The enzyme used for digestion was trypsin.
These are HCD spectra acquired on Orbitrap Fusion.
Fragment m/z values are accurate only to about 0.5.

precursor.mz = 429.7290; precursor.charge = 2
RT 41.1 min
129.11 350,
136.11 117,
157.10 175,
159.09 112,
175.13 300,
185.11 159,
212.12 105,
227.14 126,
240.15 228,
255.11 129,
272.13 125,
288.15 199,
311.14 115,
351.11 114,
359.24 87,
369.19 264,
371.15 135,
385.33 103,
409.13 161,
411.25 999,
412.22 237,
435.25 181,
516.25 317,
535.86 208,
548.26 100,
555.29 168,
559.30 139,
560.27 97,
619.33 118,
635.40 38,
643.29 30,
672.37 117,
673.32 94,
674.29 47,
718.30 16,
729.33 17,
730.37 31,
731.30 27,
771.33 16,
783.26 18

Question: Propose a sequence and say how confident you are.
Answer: {"(pyro)-QQALM(ox)LR": "99%"}

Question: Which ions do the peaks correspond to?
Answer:
157.10	y1-H2O+
175.13	y1+
212.12	a2+
240.15	b2+
288.15	y2+
311.14	b3+
435.25	y3+
548.26	y4+
619.33	y5+
730.37	y6-NH3+

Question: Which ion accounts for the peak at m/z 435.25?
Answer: m/z 435.25 is labelled y3+, which refers to the last 3 residues (MLR), charge 1+.